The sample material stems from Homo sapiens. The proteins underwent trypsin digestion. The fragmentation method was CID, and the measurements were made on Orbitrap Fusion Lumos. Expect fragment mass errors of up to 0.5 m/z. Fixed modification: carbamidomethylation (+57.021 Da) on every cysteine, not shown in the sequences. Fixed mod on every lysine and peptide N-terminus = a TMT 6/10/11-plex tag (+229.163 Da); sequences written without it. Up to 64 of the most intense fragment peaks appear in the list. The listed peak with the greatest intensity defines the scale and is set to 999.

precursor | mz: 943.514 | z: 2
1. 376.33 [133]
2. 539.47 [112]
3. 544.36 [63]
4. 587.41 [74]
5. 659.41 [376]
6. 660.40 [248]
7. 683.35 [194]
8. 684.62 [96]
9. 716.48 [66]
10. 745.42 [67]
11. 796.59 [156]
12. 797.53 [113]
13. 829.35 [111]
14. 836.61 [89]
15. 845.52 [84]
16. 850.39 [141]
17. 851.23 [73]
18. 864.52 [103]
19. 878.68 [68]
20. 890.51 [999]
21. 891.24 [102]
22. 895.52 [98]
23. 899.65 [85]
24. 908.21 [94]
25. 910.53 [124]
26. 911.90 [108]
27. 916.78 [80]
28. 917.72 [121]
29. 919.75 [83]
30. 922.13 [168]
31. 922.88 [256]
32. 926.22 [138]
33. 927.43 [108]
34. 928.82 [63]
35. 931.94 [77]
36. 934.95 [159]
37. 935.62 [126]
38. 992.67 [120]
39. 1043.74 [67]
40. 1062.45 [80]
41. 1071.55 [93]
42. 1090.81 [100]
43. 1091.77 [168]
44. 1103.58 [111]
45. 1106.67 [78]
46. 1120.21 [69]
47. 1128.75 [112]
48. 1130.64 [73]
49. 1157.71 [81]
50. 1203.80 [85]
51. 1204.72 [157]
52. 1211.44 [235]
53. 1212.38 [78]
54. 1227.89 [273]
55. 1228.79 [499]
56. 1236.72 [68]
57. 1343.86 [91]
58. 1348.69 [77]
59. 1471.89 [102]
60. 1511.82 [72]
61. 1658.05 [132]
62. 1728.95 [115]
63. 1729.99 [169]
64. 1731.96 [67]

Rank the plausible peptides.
{"WQDANFVLGSYK": "very strong"}

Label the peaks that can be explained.
376.33 y1
539.47 y2
544.36 b2
659.41 b3
683.35 y4
796.59 y5
878.68 y6-NH3
895.52 y6
1203.80 b8
1227.89 y9

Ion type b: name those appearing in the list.
b2, b3 and b8.

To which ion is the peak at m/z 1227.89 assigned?
mz=1227.89; ion=y9; description=the last 9 residues (ANFVLGSYK), charge 1+

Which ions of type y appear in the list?
y1, y2, y4, y5, y6 and y9.